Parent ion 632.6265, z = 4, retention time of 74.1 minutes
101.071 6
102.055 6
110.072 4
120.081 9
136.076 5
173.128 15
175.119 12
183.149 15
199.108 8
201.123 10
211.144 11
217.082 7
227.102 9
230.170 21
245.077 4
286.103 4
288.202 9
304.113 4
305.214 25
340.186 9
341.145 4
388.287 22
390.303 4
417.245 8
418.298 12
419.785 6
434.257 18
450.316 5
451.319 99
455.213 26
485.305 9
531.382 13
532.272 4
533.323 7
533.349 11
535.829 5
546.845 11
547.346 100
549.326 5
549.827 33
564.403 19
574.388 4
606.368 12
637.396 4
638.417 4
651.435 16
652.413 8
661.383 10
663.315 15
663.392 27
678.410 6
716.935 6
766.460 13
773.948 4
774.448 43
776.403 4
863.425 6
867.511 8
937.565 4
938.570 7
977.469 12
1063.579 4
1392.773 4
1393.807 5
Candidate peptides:
#1 (tmtpro)-EVQK(tmtpro)PLEDITDSLK(tmtpro) (confidence 99%)
Calculated monoisotopic mass: 2526.4727 Da
Precursor mass error: +1.7 ppm
Share of listed intensity explained: 58%
Cleavages seen: 12 of 13
Order not shown by the fragments: P5-L6
Peak labels: 547.346 = b4^2, 451.319 = y1, 774.448 = b8^2, 455.213 = internal PLED, 305.214 = cleaved tag, 564.403 = y2, 434.257 = b1, 651.435 = y3, 183.149 = internal PL-28, 173.128 = internal SL-28, 766.460 = y4, 211.144 = internal PL, 201.123 = internal SL, 661.383 = b3, 340.186 = internal PLE, 652.413 = b6^2, 867.511 = y5, 217.082 = internal TD, 533.323 = b2, 716.935 = b7^2, 102.055 = imm. E, 101.071 = imm. Q, 286.103 = internal TDS-18, 245.077 = internal ED, 304.113 = internal TDS

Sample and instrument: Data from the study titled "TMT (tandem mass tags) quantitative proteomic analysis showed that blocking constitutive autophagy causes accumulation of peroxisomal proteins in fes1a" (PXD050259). The sample was sourced from Arabidopsis thaliana. Experimental condition: material: seedlings; medium: MS solid medium. The digesting enzyme was trypsin. These are HCD spectra acquired on Q Exactive HF.